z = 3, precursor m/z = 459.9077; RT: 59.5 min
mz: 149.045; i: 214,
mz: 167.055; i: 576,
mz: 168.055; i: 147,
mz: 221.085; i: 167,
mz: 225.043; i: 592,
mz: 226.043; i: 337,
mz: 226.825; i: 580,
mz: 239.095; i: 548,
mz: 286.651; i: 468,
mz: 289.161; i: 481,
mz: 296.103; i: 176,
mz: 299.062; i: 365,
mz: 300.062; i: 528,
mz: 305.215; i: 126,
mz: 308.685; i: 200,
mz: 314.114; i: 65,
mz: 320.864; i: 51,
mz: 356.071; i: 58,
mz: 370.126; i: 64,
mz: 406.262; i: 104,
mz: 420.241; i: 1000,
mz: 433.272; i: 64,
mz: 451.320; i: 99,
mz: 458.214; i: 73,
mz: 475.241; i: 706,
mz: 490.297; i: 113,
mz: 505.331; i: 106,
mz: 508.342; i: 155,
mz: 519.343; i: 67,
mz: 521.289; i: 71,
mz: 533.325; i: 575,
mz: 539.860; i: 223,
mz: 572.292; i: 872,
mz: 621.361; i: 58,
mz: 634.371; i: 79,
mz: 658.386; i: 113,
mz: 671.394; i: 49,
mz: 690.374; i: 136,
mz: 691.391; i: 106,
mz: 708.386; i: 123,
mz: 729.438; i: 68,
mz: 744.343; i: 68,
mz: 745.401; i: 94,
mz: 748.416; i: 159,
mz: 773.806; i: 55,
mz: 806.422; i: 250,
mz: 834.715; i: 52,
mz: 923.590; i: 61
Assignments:
y3 +GGR: 289.16
y4 +W: 475.24
y5 +P: 572.29
y5(2+): 286.65
y7 +GD: 744.34
b1 +(tmtpro)-D: 420.24
b2 +L: 533.33
b3 +T: 634.37
b4 +G: 691.39
b5 +D: 806.42
y4-NH3: 458.21
a2: 505.33
whole tag: 305.22
Peptide: (tmtpro)-DLTGDPWGGR
Confidence in the match: 99%
Mass error: +0.3 ppm
Backbone bonds with an ion: 7 of 9
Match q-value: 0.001
Observed mass: 1376.701 Da
Order taken from the database: G8-R10

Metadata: Digestion protease: trypsin. Acquisition was done on Orbitrap Fusion Lumos.